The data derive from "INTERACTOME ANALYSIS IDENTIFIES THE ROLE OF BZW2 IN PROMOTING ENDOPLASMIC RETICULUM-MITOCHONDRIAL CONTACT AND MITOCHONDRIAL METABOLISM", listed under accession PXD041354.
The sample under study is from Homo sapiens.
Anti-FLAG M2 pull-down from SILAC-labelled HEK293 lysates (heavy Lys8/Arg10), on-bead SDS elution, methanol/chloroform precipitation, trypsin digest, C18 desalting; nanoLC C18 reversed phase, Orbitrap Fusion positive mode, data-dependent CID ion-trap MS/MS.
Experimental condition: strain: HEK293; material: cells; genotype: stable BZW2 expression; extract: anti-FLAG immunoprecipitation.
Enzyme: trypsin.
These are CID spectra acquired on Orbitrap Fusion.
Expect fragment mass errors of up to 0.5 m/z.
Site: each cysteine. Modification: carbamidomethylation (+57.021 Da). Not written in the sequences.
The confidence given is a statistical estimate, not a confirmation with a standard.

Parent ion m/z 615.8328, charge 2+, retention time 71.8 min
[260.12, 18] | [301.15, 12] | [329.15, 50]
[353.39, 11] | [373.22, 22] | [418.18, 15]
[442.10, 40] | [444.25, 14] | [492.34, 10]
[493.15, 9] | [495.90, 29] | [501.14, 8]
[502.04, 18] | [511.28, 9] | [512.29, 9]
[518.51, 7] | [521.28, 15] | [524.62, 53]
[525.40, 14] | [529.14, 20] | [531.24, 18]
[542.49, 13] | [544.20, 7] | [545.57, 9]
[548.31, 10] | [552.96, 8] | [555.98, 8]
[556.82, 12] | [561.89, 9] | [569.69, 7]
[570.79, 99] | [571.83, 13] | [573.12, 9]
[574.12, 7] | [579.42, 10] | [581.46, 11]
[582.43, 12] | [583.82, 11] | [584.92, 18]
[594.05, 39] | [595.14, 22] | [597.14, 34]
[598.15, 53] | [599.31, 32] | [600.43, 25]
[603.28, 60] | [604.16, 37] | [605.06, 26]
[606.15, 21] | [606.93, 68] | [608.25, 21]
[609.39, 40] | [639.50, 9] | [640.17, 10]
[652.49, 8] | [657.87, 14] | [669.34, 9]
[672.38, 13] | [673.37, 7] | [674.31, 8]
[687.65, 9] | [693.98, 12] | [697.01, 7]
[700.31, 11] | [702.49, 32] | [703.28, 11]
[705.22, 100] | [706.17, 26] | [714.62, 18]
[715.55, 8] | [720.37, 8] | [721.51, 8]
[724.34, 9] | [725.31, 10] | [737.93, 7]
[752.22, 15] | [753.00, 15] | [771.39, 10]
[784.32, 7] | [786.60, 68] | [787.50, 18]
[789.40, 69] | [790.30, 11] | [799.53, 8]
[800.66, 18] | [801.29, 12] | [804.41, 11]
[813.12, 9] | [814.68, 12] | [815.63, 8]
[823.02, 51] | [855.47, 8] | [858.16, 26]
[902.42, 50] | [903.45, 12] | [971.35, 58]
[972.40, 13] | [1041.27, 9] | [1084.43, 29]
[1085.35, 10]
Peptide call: (+43.01)-ADVLSEEAILK (confidence 85%)
Chemical formula: C53H91N13O20 | Calculated monoisotopic mass: 1229.6503 Da | Intensity explained: 27% | Bond coverage: 8 of 10 | Taxon: Homo sapiens | Residues the ladder does not order: A1-V3
Fragment annotation: 789.40 y7, 606.93 precursor-H2O 2+, 971.35 b9, 329.15 b3, 902.42 y8, 442.10 b4, 702.49 y6, 1084.43 b10, 373.22 y3, 529.14 b5, 260.12 y2, 444.25 y4, 972.40 b9 iso1, 301.15 a3, 903.45 y8 iso1, 790.30 y7 iso1, 640.17 b6-H2O, 1085.35 b10 iso1, 573.12 y5